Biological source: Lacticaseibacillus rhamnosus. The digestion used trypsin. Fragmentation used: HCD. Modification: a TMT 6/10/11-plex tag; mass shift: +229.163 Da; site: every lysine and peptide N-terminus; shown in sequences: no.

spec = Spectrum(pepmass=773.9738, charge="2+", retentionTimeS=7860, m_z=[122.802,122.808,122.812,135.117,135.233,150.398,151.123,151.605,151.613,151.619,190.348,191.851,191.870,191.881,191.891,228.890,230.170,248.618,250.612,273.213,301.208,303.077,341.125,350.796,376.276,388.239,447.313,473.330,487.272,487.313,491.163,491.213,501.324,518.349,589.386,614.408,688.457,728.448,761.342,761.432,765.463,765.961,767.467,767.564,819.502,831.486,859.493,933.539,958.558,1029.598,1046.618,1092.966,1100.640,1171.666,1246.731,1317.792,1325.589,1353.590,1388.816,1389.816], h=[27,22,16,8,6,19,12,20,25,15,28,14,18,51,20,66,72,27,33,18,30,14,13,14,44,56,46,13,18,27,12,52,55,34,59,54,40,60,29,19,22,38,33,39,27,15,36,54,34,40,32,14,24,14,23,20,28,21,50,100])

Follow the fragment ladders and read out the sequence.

Precursor m/z 773.9738, charge 2+, neutral mass 1545.933 Da.

From the C-terminus, the y series, with water plus one proton (19.018) as its origin:
y1 376.276: +357.258 = K(+229.16)
y2 447.313: +71.037 = A
y3 518.349: +71.036 = A
y4 589.386: +71.037 = A
y5 688.457: +99.071 = V
y6 819.502: +131.045 = M
y7 933.539: +114.037 = N
y8 1046.618: +113.079 = L/I
y10 1246.731: +200.113 = possibly L/I + S, or T + V (order not shown)
Delta (MH+ - last y): 300.21 = A with the terminal +229.16

In the b series, reading runs from the N-terminus and begins at a proton (1.007):
b1 301.208: +300.201 = A with the terminal +229.16
b2 388.239: +87.031 = S
b3 501.324: +113.085 = L/I
b4 614.408: +113.084 = L/I
b5 728.448: +114.040 = N
b6 859.493: +131.045 = M
b7 958.558: +99.065 = V
b8 1029.598: +71.040 = A
b9 1100.640: +71.042 = A
b10 1171.666: +71.026 = A
What remains between the final b ion and the whole peptide (MH+, less water)? 357.26 = K(+229.16)

So the match is ASLINMVAAAK, and its mass works out to 1545.932 Da. The masses do not tell L from I, so that choice is not read from the ladders.

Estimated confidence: 99%
Fragment annotation: 230.170 = intact tag, 273.213 = a1, 301.208 = b1, 376.276 = y1, 388.239 = b2, 447.313 = y2, 473.330 = a3, 501.324 = b3, 518.349 = y3, 589.386 = y4, 614.408 = b4, 688.457 = y5, 728.448 = b5, 765.463 = precursor-NH3++, 765.961 = precursor-NH3++ isotope, 819.502 = y6, 859.493 = b6, 933.539 = y7, 958.558 = b7, 1029.598 = b8, 1046.618 = y8, 1100.640 = b9, 1171.666 = b10, 1246.731 = y10